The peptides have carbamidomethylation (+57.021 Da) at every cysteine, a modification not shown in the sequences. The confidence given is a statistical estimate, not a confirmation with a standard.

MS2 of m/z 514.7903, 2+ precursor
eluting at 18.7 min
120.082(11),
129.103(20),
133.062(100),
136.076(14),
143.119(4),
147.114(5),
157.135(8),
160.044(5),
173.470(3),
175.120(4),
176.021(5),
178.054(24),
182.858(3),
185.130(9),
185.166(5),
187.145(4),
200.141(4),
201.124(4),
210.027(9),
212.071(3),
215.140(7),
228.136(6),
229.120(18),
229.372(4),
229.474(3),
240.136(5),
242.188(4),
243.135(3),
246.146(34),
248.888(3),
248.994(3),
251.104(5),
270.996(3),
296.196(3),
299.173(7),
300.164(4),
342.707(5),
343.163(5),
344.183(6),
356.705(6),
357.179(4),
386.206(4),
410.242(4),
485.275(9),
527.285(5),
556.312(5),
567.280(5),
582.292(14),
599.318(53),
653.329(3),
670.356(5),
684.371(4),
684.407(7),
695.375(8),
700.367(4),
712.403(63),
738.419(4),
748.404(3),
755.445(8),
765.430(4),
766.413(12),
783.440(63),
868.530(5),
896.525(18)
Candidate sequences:
* KQEVNIALN (confidence 99%)
Mods: none
Chemical formula: C44H77N13O15
Calculated mass: 1027.5662 Da
Precursor mass error: -0.2 ppm
Protein: 3-oxoacyl-[acyl-carrier-protein] synthase 2 (fabF, Q1Q2X4)
Location: 379-387
Protein's organism: Kuenenia stuttgartiensis
Measured neutral mass: 1027.566 Da
Peak annotations: y1+ 133.062; b7+ 783.440; b6+ 712.403; b5+ 599.318; y2+ 246.146; b8+ 896.525; y2-NH3+ 229.120; b5-NH3+ 582.292; b7-NH3+ 766.413; internal IA 185.130; b4+ 485.275; internal IA-CO 157.135; a7+ 755.445; b6-NH3+ 695.375; y3-H2O+ 299.173; a6+ 684.407; y2-H2O+ 228.136; b6++ 356.705; internal EVN 343.163; a8+ 868.530; y5-NH3+ 527.285; b2-NH3+ 240.136; b5++ 300.164; b3+ 386.206; internal QEV 357.179; b7-H2O+ 765.430

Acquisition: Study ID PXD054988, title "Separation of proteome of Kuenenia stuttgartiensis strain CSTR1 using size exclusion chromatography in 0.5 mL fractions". The sample derives from Candidatus Kuenenia stuttgartensis. Cell extract of the anammox bacterium Kuenenia stuttgartiensis strain CSTR1 was separated by size exclusion chromatography into 0.5 mL fractions. Each fraction and the crude extract were analysed by shotgun proteomics to map protein elution profiles. Experimental condition: run type: fraction series; strain: CSTR1; material: cell extract; extract: size exclusion fraction F17 (0.5 mL); fraction: F17. Cleavage enzyme: trypsin. Fragment spectra were generated by HCD and measured on Orbitrap Fusion.